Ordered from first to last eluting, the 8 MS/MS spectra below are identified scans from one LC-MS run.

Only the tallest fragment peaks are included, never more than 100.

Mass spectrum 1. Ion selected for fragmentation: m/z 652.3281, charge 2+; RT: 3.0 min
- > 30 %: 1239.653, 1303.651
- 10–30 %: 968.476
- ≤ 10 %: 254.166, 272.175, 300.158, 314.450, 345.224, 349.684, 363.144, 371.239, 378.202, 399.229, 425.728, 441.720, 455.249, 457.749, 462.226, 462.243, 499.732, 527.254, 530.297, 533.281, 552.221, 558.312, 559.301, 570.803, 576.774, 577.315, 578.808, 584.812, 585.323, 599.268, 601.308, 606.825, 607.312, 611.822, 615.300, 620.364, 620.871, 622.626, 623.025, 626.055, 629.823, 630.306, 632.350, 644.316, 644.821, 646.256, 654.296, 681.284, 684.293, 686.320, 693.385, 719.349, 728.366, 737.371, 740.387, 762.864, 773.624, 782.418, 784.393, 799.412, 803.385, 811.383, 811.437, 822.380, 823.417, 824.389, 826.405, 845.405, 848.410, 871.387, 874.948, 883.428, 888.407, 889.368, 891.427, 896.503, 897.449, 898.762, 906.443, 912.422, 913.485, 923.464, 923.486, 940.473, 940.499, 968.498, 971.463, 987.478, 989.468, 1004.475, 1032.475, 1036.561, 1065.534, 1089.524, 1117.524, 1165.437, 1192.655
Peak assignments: 272.18 [y2 +PR]; 559.30 [y9++]; 300.16 [b3 +GEI]; 399.23 [b4 +V]; 1032.48 [b9]; 254.17 [y2-H2O]; 888.41 [y7-NH3]; 987.48 [y8-NH3]; 615.30 [y10-NH3++]; 1303.65 [precursor]
ID: GEIVSM[Oxidation]NREPR
Probability: 0.90
Competing matches: none found
Explained intensity: 29%
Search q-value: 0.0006

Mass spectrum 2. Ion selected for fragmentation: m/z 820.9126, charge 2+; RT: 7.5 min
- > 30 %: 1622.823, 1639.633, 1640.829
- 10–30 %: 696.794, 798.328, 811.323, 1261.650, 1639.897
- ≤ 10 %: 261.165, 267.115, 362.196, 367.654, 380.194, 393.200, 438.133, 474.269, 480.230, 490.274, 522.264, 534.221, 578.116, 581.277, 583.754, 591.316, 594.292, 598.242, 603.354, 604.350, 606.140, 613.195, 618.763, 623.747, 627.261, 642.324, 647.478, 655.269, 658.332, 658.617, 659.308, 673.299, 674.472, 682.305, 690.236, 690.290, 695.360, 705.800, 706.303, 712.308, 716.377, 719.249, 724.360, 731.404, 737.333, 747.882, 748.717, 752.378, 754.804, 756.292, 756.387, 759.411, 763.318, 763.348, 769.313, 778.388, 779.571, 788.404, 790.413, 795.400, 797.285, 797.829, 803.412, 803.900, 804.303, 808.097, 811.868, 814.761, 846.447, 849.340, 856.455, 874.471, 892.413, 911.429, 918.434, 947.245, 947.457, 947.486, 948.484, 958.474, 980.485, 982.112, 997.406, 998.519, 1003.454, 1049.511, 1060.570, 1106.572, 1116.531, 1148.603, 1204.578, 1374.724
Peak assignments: 362.20 [y3 +TNK]; 603.35 [y6 +IAG]; 731.40 [y7 +Q]; 846.45 [y8 +D]; 947.49 [y9 +T]; 1060.57 [y10 +L]; 1261.65 [y12 +NS]; 1374.72 [y13 +I]; 756.39 [y14++ +H]; 380.19 [b3 +EHI]; 581.28 [b5 +NS]; 795.40 [b7 +LT]; 522.26 [y10-NH3++]; 747.88 [y14-NH3++]; 778.39 [b7-NH3]; 892.41 [b8-H2O]; 1204.58 [b11-H2O]; 1640.83 [precursor]
ID: EHINSLTDQIAGTNK
Probability: 0.90
Competing matches: none found
Explained intensity: 25%
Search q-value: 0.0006
Protein match: Dynamin-like protein, putative (DYN1, A0A0Y9WGT4)

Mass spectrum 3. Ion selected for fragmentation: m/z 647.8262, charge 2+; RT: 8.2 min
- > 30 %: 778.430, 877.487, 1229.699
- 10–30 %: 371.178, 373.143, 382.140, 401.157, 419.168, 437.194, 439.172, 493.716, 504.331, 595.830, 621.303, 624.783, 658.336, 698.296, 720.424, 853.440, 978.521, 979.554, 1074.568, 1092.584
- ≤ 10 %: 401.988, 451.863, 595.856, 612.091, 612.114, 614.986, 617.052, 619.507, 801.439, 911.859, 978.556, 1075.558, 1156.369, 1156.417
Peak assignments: 778.43 [y6]; 877.49 [y7 +V]; 978.52 [y8 +T]; 1092.58 [y9 +N]; 1074.57 [y9-H2O]; 1075.56 [y9-NH3]
ID: SDNTVYNINVR
Probability: 0.90
Competing matches: none found
Explained intensity: 37%
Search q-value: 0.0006

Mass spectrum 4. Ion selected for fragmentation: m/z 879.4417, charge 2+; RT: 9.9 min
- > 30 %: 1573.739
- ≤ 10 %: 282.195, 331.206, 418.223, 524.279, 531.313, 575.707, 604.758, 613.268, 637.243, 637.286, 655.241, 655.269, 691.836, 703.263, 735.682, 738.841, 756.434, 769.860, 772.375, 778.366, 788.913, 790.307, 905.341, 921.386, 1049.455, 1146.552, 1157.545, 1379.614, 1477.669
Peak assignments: 418.22 [y4]; 531.31 [y5 +L]; 756.43 [y7 +PQ]; 1379.61 [y12]; 738.84 [y13++ +P]; 1573.74 [y14 +P]; 1146.55 [y10-NH3]; 778.37 [y14-H2O++]
ID: LAPPSEEDYPQLSSPK
Probability: 0.90
Competing matches: none found
Explained intensity: 78%
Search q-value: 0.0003

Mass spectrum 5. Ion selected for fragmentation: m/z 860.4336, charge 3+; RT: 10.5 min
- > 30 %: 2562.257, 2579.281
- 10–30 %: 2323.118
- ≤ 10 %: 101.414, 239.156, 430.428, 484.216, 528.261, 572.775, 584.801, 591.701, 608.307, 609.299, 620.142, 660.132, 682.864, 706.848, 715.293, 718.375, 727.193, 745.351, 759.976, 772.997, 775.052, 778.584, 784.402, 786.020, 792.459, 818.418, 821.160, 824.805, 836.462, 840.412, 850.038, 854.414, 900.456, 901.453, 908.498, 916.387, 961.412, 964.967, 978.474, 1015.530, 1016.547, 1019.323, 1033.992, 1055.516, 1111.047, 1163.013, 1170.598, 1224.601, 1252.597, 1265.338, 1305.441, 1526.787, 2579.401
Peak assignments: 1055.52 [y9]; 528.26 [y9++]; 584.80 [y10++ +I]; 682.86 [y12++ +PV]; 718.38 [y13++ +A]; 840.41 [y15++ +ED]; 2323.12 [y21]; 775.05 [y21+++]; 900.46 [b8]; 572.78 [b10++ +ED]; 239.16 [b2-H2O]; 608.31 [b6-NH3]; 854.41 [precursor-H2O+++]; 2579.28 [precursor]
ID: QKPDGVFQEDAPVIHQEMIGGQR
Probability: 0.90
Competing matches: none found
Explained intensity: 57%
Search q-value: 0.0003

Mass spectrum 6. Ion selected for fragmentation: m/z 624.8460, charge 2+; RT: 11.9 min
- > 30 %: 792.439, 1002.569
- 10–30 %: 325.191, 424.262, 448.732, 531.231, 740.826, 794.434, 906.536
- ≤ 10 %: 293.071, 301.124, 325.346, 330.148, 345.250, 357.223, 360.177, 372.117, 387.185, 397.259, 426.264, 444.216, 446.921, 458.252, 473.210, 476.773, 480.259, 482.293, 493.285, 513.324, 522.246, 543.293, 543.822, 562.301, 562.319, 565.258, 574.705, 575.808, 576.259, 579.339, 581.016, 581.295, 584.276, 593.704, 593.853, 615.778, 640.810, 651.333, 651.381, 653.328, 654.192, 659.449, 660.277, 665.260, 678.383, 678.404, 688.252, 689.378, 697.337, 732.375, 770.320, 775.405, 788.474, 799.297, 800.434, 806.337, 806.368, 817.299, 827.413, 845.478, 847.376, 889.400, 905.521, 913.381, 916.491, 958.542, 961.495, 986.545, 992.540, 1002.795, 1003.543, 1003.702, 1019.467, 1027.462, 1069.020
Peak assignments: 480.26 [y4]; 678.40 [y6 +VV]; 792.44 [y7 +N]; 905.52 [y8 +I]; 1002.57 [y9 +P]; 562.30 [y5-NH3]; 775.41 [y7-NH3]; 493.29 [y9-NH3++]; 653.33 [b6-NH3]; 325.19 [int PIN]
ID: VM[Oxidation]PINVVGFTR
Probability: 0.99
Competing matches: none found
Explained intensity: 30%
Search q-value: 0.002
Protein match: Eukaryotic translation initiation factor 3 subunit B (EIF3B, A0A113SBY1)

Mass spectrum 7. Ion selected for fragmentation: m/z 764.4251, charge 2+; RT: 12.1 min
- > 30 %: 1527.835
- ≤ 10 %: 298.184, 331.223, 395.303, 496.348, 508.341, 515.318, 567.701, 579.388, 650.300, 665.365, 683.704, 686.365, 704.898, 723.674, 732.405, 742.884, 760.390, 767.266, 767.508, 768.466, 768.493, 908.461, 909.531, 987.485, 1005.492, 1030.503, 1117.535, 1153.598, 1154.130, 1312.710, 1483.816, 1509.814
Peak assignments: 331.22 [y2 +RR]; 665.37 [y11++]; 768.47 [b7]; 987.49 [y8-NH3]; 1312.71 [y11-NH3]; 704.90 [y12-H2O++]; 1527.84 [precursor]
ID: TPVLLMLGQEDRR
Probability: 0.90
Competing matches: none found
Explained intensity: 69%
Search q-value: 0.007

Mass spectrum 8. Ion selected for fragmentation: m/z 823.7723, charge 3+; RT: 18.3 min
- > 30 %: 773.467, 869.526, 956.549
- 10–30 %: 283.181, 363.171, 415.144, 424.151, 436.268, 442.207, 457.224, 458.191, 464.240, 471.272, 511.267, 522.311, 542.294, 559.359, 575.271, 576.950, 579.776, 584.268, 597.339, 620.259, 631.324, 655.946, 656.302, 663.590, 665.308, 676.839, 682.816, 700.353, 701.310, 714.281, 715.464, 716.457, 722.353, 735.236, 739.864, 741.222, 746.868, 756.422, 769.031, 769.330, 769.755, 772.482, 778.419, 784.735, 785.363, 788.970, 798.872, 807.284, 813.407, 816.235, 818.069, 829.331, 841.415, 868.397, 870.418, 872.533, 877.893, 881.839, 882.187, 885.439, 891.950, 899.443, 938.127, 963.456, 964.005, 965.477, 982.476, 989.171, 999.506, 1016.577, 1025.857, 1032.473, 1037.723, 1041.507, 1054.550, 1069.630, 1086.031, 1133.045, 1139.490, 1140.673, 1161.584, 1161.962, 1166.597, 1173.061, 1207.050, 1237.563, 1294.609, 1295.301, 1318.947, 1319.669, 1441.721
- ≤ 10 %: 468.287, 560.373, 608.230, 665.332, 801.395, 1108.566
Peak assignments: 559.36 [y5]; 772.48 [y8 +GGV]; 869.53 [y9 +P]; 956.55 [y10 +S]; 1069.63 [y11 +L]; 1140.67 [y12 +A]; 785.36 [b8]; 999.51 [b10 +TL]; 891.95 [y19-NH3++]; 1054.55 [y22-NH3++]; 868.40 [b9-H2O]
ID: VSASDPLDTLGSEGALSPGGVASLLR
Probability: 0.90
Competing matches: none found
Explained intensity: 20%
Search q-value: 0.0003

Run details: Proteins were cut into peptides with trypsin.